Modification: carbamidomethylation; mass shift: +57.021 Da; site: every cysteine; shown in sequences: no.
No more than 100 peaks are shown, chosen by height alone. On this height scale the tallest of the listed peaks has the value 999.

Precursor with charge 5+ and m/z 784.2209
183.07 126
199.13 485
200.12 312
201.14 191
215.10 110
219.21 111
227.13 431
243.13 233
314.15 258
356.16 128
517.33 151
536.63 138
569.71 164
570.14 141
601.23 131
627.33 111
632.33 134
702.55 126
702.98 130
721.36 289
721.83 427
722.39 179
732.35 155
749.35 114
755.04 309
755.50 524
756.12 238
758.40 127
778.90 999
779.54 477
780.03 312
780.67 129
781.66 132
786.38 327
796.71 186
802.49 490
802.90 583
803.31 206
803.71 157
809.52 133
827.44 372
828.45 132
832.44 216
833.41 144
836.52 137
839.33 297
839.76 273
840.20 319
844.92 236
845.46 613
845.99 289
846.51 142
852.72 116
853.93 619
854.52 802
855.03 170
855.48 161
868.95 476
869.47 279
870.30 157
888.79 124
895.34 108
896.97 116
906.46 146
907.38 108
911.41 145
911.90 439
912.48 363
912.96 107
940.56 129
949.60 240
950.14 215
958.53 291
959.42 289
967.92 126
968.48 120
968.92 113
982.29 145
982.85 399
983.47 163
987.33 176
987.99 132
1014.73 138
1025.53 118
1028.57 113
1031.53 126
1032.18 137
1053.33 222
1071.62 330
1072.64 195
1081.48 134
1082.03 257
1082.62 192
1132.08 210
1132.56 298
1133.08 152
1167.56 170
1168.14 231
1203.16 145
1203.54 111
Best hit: LISPESTVMLLEAQAATGGIIDPHRNEKLTVDSAIAR
Probability: 0.99
Elemental formula: C169H286N48O56S
Theoretical neutral mass: 3916.0728 Da
Precursor error: -1.2 ppm
Intensity explained: 34%
Order not shown by the fragments: P4-S6, T7-V8, L11-E12, G19-L29, T30-V31, S33-R37
Annotation:
mz,ion
778.90,y22+++
845.46,y24+++
755.50,y21+++
802.49,y23+++
199.13,a2
868.95,y25+++
911.90,y26+++ or y16++
227.13,b2
721.83,y20+++
827.44,b8
1071.62,b10
958.53,b9
314.15,b3
1053.33,y19++
832.44,y8
1132.08,y21++
1072.64,b10 isotope
517.33,y5
1203.16,y23++
833.41,y8 isotope
632.33,y6
809.52,b8-H2O
828.45,b8 isotope
940.56,b9-H2O
627.33,b6

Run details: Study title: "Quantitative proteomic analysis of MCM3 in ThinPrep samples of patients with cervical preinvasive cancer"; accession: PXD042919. The biological material was derived from Homo sapiens. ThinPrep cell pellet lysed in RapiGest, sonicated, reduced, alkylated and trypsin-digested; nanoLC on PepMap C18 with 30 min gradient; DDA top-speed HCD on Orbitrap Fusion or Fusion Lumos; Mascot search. Recorded for this sample: material: cervical cytology cells (ThinPrep liquid-based sample); method: Orbitrap Fusion Lumos, DDA. Proteins were cut into peptides with trypsin. The fragment scans are low resolution (about ±0.5 m/z).